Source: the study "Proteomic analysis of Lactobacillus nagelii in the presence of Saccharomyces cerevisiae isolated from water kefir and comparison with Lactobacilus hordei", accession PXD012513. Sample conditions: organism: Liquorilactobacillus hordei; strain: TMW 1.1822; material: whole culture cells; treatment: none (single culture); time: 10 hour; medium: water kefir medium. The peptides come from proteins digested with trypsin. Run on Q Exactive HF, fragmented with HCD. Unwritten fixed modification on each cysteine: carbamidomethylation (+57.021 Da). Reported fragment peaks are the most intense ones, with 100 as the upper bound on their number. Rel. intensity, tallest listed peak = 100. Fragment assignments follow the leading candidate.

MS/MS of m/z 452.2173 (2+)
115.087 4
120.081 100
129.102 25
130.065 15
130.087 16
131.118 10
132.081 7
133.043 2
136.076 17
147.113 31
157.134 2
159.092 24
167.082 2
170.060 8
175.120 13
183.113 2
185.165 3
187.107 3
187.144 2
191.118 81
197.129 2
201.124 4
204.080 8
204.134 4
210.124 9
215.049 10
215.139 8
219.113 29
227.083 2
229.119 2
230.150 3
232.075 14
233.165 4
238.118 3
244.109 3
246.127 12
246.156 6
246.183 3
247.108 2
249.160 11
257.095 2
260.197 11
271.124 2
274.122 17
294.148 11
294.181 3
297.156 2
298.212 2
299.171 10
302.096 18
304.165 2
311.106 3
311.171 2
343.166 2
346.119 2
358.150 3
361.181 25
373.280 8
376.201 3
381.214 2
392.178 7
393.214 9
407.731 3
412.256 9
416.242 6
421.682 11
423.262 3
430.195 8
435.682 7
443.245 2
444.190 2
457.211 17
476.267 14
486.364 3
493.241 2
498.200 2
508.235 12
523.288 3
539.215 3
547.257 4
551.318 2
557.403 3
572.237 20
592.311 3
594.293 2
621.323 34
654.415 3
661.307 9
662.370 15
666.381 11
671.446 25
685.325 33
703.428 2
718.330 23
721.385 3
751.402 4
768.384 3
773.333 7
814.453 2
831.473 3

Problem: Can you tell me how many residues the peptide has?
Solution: A total of 7 residues.

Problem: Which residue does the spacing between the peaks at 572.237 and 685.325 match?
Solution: Difference 113.088, in line with leucine or isoleucine (L/I) (residue mass 113.084).

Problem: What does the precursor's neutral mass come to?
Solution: 902.420 Da, the result of (m/z minus 1.00728) times 2.

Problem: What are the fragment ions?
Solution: {"imm(F)": 120.081, "a2": 191.118, "y5-CH4SO": 621.323, "y5": 685.325, "y1": 147.113, "b2": 219.113, "y1-H2O": 129.102, "y4": 572.237, "imm(Y)": 136.076, "y3": 457.211, "y1-NH3": 130.087, "y2": 294.148, "y3-CH4SO": 393.214, "internal LDYM(ox)": 539.215, "y2-CH4SO": 230.150, "y5++": 343.166}

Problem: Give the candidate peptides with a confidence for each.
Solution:
  AFLDYM(ox)K (99%)

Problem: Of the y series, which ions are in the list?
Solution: y1, y2, y3, y4 and y5.

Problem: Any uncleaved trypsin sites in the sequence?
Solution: No missed sites.

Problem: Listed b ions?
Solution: b2.